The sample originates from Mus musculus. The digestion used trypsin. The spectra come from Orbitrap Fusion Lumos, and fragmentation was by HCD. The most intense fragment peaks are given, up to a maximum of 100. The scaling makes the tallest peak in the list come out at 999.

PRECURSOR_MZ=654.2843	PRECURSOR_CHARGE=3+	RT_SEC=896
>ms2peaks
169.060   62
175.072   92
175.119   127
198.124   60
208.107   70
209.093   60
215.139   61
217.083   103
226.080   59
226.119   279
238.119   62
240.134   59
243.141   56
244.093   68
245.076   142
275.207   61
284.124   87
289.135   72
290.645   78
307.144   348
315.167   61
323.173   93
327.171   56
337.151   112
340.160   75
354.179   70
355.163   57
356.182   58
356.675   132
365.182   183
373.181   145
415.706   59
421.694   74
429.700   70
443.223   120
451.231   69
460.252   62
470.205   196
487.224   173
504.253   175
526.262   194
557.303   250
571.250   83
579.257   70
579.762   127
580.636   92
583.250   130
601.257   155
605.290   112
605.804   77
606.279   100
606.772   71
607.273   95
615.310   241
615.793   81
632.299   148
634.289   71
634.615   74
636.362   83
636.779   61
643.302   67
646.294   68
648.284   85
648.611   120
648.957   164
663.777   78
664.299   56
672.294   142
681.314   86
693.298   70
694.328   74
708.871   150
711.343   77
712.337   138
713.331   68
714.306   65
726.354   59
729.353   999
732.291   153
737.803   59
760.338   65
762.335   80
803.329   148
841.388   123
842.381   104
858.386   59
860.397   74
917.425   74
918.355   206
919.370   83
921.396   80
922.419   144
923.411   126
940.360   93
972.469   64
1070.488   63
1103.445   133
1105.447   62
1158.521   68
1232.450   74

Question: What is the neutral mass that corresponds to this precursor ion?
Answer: That works out to 1959.831 Da: (m/z − 1.00728) × 3.

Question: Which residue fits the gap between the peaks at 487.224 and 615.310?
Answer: A difference of 128.086 is observed; it matches lysine (K), residue mass 128.095.

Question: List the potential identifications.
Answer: RSENKNEGQDAMMYC(+57.02)K, probability 99%

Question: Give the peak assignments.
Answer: 307.144 [y2]; 470.205 [y3]; 601.257 [y4]; 732.291 [y5]; 803.329 [y6]; 918.355 [y7]; 1103.445 [y9]; 1232.450 [y10]; 737.803 [y12++]; 373.181 [b3]; 487.224 [b4]; 615.310 [b5]; 729.353 [b6]; 365.182 [b6++]; 429.700 [b7++]; 1158.521 [b10]; 579.762 [b10++]; 711.343 [b6-H2O]; 712.337 [b6-NH3]; 356.182 [b6-H2O++]; 356.675 [b6-NH3++]; 841.388 [b7-NH3]; 571.250 [b10-NH3++]; 606.279 [b11-H2O++]; 606.772 [b11-NH3++]; 672.294 [b12-NH3++]; 648.284 [precursor-H2O+++]; 648.611 [precursor-NH3+++]; 217.083 [SE internal]; 226.080 [EN-H2O internal]; 244.093 [EN internal]; 607.273 [b11-NH3++ iso1]